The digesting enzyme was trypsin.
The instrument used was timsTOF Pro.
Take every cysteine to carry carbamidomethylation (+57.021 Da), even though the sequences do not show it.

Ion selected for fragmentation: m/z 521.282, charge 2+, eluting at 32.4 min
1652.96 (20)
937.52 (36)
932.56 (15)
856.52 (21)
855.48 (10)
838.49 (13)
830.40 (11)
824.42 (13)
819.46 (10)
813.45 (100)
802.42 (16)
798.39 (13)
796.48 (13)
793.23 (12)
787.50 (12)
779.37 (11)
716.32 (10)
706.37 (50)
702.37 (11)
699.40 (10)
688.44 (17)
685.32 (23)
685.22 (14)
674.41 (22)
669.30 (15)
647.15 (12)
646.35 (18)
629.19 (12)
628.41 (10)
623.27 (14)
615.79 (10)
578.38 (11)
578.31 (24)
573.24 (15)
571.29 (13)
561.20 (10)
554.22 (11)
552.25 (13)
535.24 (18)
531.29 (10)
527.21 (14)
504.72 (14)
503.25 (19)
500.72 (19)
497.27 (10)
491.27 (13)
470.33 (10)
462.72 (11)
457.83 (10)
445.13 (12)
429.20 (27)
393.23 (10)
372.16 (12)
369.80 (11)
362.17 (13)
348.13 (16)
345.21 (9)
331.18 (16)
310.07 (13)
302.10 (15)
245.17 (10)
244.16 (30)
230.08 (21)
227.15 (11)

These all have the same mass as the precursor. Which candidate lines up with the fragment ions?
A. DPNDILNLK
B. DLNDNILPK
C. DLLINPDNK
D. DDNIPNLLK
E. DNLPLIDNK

Option: B; peptide: DLNDNILPK. Totals of matched b and y ions: 0 for A, 5 for B, 1 for C, 0 for D and 2 for E.

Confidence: very strong, 99%
Ions assigned: 227.15 y4-17^2+, 470.33 y4, 554.22 b5-18, 685.32 b6, 699.40 y6, 798.39 b7, 813.45 y7